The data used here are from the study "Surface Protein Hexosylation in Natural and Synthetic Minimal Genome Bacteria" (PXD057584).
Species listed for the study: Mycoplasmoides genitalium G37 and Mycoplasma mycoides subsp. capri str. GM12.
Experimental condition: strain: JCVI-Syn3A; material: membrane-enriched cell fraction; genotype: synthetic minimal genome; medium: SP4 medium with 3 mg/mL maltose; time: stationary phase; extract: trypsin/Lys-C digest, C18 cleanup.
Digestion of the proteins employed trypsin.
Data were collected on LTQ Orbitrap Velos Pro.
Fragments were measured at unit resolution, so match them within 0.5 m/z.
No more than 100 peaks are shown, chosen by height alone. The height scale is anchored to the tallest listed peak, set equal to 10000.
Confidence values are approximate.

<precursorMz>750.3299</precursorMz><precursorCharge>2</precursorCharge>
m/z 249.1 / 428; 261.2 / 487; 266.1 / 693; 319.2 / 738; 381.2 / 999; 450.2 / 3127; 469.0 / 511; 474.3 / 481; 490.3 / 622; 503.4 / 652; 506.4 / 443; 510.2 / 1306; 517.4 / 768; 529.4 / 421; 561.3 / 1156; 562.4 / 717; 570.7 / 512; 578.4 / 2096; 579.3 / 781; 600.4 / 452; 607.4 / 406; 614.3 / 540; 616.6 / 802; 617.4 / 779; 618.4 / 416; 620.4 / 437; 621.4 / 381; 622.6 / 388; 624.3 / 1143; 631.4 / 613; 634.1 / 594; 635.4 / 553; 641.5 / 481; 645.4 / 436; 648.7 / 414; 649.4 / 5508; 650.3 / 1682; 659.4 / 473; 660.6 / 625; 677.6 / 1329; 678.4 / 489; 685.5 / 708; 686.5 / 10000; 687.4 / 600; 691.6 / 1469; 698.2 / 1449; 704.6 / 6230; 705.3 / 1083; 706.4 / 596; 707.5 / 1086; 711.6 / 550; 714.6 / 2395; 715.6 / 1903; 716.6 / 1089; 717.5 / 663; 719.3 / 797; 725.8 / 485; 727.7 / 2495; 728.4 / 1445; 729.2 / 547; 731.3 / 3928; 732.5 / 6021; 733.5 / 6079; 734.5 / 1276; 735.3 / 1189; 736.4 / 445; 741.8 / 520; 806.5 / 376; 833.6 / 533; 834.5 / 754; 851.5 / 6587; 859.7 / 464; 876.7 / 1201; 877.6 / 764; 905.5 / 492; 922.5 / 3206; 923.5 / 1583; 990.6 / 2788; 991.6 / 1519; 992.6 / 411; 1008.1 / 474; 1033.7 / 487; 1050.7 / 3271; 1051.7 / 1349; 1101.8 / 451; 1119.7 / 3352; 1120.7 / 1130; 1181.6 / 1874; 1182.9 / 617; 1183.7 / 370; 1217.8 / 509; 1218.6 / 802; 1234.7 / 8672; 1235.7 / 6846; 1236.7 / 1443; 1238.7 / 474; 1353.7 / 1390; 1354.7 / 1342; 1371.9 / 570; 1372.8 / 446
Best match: [Carbamidomethyl]-AHDENQVAQMGDK (0.45) / AH[Carbamidomethyl]DENQVAQMGDK (0.40)
From protein: Small ribosomal subunit protein uS17 (rpsQ, Q6MSN4); Position in protein: 47-59; Precursor neutral mass: 1498.645 Da
Peak annotations for the first candidate: 686.5 y12++; 1234.7 y11; 1235.7 y11 isotope; 851.5 b7; 649.4 y6; 1119.7 y10; 1050.7 b9; 922.5 b8; 450.2 y4; 990.6 y9; 578.4 y5; 1181.6 b10; 650.3 y6 isotope; 923.5 b8 isotope; 991.6 y9 isotope; 1353.7 b12; 1051.7 b9 isotope; 677.6 b12++ or y12-H2O++; 510.2 b4; 876.7 y8; 561.3 y5-NH3; 624.3 b5; 1120.7 y10 isotope; 381.2 b3; 579.3 y5 isotope; 877.6 y8 isotope; 834.5 b7-NH3; 319.2 y3; 631.4 y6-H2O; 905.5 b8-NH3; 1238.7 b11; 607.4 b5-NH3